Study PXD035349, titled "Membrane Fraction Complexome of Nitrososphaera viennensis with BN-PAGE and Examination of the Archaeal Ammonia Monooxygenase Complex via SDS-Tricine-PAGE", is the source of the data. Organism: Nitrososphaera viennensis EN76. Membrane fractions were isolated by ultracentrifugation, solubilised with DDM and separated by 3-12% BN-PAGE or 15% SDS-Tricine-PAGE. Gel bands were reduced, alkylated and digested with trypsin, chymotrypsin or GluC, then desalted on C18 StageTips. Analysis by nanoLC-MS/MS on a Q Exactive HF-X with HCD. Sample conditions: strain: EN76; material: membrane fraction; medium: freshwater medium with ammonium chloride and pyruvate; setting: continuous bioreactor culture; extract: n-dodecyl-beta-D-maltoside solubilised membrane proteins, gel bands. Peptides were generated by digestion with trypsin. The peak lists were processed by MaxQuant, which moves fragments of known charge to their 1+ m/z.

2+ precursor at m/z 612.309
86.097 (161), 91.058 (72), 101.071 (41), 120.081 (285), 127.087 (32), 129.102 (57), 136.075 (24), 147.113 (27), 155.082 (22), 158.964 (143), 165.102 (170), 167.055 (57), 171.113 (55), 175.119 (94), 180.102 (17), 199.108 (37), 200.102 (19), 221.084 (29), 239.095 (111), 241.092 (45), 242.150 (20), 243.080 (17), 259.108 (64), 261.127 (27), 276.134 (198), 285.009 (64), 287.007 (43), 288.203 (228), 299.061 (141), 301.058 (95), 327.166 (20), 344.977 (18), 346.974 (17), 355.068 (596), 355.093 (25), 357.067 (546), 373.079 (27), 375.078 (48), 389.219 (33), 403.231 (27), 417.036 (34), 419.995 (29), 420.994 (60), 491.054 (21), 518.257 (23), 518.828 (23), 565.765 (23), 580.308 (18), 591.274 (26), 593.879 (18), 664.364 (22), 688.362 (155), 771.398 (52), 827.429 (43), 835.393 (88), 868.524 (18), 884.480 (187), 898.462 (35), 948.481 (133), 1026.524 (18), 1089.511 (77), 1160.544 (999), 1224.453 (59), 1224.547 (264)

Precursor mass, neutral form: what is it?
1222.603 Da, where the mass equals 2 times (m/z − 1.00728).

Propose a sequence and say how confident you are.
FQLM(ox)GIDDIR
Assignment confidence: 99%

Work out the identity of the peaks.
175.119,y1
288.203,y2
403.231,y3
518.257,y4
688.362,y6
835.393,y7
948.481,y8
276.134,b2
389.219,b3
771.398,y7-CH4SO
884.480,y8-CH4SO
259.108,b2-NH3
580.308,precursor-CH4SO^2
86.097,immonium L/I
101.071,immonium Q
120.081,immonium F

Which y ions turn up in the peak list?
y1, y2, y3, y4, y6, y7 and y8.

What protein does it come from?
DNA primase DnaG (dnaG, A0A060HGP2), residues 83 to 92.